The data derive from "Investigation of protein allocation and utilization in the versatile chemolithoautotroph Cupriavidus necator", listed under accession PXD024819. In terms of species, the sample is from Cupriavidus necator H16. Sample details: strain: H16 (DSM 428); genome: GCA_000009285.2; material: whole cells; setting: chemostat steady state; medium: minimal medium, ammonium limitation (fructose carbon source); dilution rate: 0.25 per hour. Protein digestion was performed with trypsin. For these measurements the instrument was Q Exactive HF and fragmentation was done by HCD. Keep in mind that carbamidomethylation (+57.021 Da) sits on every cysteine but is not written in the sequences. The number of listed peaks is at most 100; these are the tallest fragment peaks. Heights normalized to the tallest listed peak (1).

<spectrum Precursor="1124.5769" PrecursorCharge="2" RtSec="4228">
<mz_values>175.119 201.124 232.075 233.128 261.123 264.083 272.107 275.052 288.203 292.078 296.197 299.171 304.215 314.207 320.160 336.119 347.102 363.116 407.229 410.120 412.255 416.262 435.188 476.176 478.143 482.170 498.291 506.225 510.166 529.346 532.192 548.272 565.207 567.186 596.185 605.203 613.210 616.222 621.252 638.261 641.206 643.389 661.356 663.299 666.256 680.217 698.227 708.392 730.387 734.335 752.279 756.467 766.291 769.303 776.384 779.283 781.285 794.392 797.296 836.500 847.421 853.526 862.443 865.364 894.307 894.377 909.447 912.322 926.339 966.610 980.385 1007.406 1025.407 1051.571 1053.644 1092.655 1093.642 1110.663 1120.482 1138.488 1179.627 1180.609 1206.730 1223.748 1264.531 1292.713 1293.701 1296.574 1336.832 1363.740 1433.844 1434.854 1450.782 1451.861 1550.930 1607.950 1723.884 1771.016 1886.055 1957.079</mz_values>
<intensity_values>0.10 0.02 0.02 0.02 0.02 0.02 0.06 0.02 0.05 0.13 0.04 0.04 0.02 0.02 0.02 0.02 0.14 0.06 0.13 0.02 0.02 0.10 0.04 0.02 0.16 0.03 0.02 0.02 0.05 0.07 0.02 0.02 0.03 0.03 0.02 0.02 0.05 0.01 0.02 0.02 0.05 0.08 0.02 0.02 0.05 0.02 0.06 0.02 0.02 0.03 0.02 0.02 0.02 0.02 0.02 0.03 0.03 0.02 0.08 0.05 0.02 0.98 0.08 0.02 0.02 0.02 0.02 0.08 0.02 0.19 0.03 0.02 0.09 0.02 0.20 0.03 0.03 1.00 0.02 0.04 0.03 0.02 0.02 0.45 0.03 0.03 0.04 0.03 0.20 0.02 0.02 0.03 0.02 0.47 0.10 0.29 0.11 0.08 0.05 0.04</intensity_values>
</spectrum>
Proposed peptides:
  MCADYGVDLLGSLPLNLQIR [firm]
Elemental formula: C98H162N26O30S2; Calculated mass: 2247.1392 Da; Share of listed intensity explained: 80%; Cleavages seen: 18 of 19; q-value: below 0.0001; Precursor neutral mass: 2247.139 Da; Residues the ladder does not order: M1-C2
Fragment annotation: 175.119 [y1]; 201.124 [internal-SL]; 232.075 [internal-CA]; 264.083 [a2]; 288.203 [y2]; 292.078 [b2]; 320.160 [internal-YGV]; 336.119 [internal-DYG]; 347.102 [internal-CAD]; 363.116 [b3]; 416.262 [y3]; 435.188 [internal-DYGV]; 478.143 [b4]; 510.166 [internal-CADY]; 529.346 [y4]; 613.210 [a5]; 641.206 [b5]; 643.389 [y5]; 680.217 [b6-H2O]; 698.227 [b6]; 756.467 [y6]; 769.303 [a7]; 779.283 [b7-H2O]; 797.296 [b7]; 836.500 [y7-NH3]; 853.526 [y7]; 894.307 [b8-H2O]; 912.322 [b8]; 966.610 [y8]; 1025.407 [b9]; 1053.644 [y9]; 1092.655 [y10-H2O]; 1093.642 [y10-NH3]; 1110.663 [y10]; 1120.482 [b10-H2O]; 1138.488 [b10]; 1206.730 [y11-NH3]; 1223.748 [y11]; 1264.531 [b12-H2O]; 1336.832 [y12]; 1433.844 [y13-H2O]; 1434.854 [y13-H2O isotope]; 1451.861 [y13]; 1550.930 [y14]; 1607.950 [y15]; 1771.016 [y16]; 1886.055 [y17]; 1957.079 [y18]